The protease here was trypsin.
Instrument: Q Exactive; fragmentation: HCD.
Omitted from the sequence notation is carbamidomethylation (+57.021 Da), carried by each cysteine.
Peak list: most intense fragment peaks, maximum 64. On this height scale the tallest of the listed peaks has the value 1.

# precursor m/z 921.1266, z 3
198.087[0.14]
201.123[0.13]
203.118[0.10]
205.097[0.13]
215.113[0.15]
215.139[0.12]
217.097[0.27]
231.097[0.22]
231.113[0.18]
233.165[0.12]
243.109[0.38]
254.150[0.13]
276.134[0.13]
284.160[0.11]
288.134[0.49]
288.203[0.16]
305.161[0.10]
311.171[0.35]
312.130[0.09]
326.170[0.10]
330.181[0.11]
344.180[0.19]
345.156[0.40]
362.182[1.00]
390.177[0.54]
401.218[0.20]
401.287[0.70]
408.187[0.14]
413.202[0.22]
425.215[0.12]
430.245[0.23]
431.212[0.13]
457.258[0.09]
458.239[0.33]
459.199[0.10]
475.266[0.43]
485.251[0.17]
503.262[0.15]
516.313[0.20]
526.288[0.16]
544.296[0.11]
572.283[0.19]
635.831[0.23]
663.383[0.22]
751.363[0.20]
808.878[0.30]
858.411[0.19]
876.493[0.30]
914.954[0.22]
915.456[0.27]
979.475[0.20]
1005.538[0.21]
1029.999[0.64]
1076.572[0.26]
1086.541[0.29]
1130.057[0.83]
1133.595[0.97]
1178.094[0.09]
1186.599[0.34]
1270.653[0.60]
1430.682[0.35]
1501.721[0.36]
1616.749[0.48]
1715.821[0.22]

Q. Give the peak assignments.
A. 288.203 y2 +LR | 401.287 y3 +I | 516.313 y4 +D | 663.383 y5 +F | 876.493 y7 +NV | 1005.538 y8 +E | 1076.572 y9 +A | 1133.595 y10 +G | 1270.653 y11 +H | 635.831 y11^2 | 1430.682 y12 +C | 1501.721 y13 +A | 751.363 y13^2 | 1616.749 y14 +D | 808.878 y14^2 | 1715.821 y15 +V | 858.411 y15^2 | 914.954 y16^2 +L | 979.475 y17^2 +E | 1029.999 y18^2 +T | 1086.541 y19^2 +L | 1130.057 y20^2 +S | 1186.599 y21^2 +L | 243.109 b4 | 390.177 b5 +F | 503.262 b6 +L | 1178.094 y21-17^2 | 485.251 b6-18 | 572.283 b7-18 | 215.113 a4 | 362.182 a5 | 475.266 a6 | 915.456 prec-17^3 | 201.123 int(LS) | 205.097 int(GF) | 215.139 int(LT) | 231.097 int(TE) | 276.134 int(AGF) | 326.170 int(LTE-18) | 344.180 int(LTE) | 431.212 int(SLTE)

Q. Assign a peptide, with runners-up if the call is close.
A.
1. GGAGFLSLTELVDACHGAENVFDILR | confident

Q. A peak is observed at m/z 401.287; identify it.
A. The peak at m/z 401.287 belongs to y3, i.e. the last 3 residues (ILR), charge 1+.

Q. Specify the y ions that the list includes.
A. y2, y3, y4, y5, y7, y8, y9, y10, y11, y12, y13, y14, y15, y16, y17, y18, y19, y20 and y21.

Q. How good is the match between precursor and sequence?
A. That is an error of +1.4 ppm, since the calculated m/z is 921.1253.